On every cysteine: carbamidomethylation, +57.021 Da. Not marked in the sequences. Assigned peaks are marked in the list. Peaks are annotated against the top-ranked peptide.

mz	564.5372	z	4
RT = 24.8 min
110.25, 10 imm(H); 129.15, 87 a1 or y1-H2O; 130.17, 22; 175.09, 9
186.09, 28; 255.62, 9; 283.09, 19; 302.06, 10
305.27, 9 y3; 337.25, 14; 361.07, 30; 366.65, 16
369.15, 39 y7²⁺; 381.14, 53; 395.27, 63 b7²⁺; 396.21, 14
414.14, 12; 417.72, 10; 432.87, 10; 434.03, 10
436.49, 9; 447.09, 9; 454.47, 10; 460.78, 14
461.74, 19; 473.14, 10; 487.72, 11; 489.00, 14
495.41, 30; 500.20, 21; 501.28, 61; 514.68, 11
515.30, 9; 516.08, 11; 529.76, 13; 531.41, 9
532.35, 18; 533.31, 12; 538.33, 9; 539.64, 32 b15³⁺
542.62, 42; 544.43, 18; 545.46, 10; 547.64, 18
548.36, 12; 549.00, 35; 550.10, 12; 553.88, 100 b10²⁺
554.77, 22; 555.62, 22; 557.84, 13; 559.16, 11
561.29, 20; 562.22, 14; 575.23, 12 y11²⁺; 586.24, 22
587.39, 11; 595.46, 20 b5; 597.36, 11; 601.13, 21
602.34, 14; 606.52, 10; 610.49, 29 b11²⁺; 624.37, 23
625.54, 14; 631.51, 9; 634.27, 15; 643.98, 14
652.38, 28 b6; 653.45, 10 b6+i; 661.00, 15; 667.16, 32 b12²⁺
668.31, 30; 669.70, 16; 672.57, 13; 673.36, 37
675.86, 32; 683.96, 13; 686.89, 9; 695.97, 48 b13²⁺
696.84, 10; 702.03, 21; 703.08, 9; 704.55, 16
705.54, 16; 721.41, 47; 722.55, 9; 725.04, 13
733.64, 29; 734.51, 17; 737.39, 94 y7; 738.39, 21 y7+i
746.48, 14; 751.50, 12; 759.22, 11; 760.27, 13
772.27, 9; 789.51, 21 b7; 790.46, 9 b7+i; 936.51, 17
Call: RPVIEGHMGELNGKPSTM[Oxidation]TGK
Confidence: 0.98
Could also be: none close
Mods: oxidation on M18 | Monoisotopic mass: 2254.1198 Da | Share of listed intensity explained: 32% | Bond coverage: 10 of 20 | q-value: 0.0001 | Neutral mass: 2254.120 Da | Order not shown by the fragments: R1-E5, M8-E10, S16-M18, T19-K21

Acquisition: The sample under study is from Methylorubrum extorquens PA1. The peptides result from digestion with trypsin. Spectra from Orbitrap Fusion, fragmentation method HCD. Expect fragment mass errors of up to 0.5 m/z.